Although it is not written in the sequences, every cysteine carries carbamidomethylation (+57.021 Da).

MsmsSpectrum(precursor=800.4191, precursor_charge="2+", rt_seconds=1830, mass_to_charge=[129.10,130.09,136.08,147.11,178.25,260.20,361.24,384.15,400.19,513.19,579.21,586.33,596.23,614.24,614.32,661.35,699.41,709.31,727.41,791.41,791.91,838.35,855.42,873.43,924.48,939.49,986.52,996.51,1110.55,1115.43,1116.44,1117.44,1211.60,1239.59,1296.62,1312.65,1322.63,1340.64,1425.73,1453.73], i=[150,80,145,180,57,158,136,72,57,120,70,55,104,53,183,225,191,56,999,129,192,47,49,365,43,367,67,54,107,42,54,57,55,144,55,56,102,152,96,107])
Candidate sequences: {"RNETIIPDGNETLK": 0.99}
Modifications: none
Chemical formula: C67H114N20O25
Cleavages seen: 9 of 13
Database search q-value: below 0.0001
Annotation: 129.10 is y1-18, 130.09 is y1-17, 147.11 is y1, 260.20 is y2, 361.24 is y3, 384.15 is internal-PDGN, 400.19 is b3, 513.19 is internal-PDGNE, 586.33 is a5, 614.24 is internal-PDGNET, 614.32 is b5, 661.35 is y6, 699.41 is a6, 727.41 is b6, 791.41 is precursor-18^2, 791.91 is precursor-17^2, 855.42 is y8-18, 873.43 is y8, 939.49 is b8, 986.52 is y9, 996.51 is b9, 1110.55 is b10, 1211.60 is a11, 1239.59 is b11, 1312.65 is y12-17, 1322.63 is b12-18, 1340.64 is b12, 1425.73 is y13-18, 1453.73 is b13

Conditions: This one is from Prevotella intermedia ATCC 25611 = DSM 20706. Sample conditions: strain: ATCC 25611. Proteins were proteolysed with trypsin. MS/MS acquired on Orbitrap Fusion Lumos.